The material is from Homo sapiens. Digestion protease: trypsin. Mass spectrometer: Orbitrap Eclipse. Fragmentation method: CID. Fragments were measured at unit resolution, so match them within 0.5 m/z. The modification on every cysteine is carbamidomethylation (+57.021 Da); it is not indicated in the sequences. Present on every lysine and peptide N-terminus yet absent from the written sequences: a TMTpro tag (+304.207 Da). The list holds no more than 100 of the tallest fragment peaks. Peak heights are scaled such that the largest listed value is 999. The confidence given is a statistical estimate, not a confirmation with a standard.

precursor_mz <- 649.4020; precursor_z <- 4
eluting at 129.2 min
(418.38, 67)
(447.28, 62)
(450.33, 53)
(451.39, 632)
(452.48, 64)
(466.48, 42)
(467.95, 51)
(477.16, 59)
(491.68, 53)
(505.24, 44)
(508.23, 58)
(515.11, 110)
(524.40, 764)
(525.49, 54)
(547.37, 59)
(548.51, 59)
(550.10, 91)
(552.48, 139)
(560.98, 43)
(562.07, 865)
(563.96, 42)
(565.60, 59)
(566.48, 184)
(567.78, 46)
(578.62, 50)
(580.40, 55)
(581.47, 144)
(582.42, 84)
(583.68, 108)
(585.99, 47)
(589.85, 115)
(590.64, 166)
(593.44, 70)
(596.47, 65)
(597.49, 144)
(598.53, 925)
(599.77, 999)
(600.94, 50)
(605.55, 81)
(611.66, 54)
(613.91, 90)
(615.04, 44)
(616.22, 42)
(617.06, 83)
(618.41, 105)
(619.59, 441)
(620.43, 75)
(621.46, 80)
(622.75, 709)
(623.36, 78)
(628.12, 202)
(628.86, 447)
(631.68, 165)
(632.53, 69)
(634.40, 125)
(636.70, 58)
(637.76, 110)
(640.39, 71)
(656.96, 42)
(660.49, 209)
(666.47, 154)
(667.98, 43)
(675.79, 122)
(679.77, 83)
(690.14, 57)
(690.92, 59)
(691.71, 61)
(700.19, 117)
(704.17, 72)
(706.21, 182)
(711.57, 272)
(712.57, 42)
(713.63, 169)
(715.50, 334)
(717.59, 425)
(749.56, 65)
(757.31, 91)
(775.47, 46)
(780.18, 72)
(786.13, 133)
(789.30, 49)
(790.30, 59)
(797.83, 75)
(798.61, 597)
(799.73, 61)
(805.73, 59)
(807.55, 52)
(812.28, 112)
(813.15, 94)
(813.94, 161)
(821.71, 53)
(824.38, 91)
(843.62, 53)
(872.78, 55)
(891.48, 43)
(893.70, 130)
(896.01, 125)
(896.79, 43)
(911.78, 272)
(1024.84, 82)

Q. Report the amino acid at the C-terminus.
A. Lysine [K].

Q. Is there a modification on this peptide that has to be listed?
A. No, none.

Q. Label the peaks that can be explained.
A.
- b11+++, 599.77
- y2, 598.53
- b10+++, 562.07
- b9+++, 524.40
- y1, 451.39
- y4, 798.61
- b12+++, 628.86
- b6++ or b3, 619.59
- b8++, 717.59
- b14+++, 715.50
- y3, 711.57
- y5, 911.78
- y7++ or y2-NH3, 581.47
- b9++, 786.13
- y5-H2O, 893.70
- y9++, 679.77
- y6, 1024.84
- y1 isotope, 452.48
- y4 isotope, 799.73
- y3 isotope, 712.57

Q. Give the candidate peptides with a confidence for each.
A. VSQGKEPVHLLSLFK - firm, 99%

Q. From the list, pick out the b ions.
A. b8, b9, b10, b11, b12 and b14.

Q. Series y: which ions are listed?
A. y1, y2, y3, y4, y5, y6 and y9.

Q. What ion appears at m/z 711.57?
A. Assignment for m/z 711.57: y3, i.e. the last 3 residues (LFK), charge 1+.

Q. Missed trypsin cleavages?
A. It contains 1, located after K5.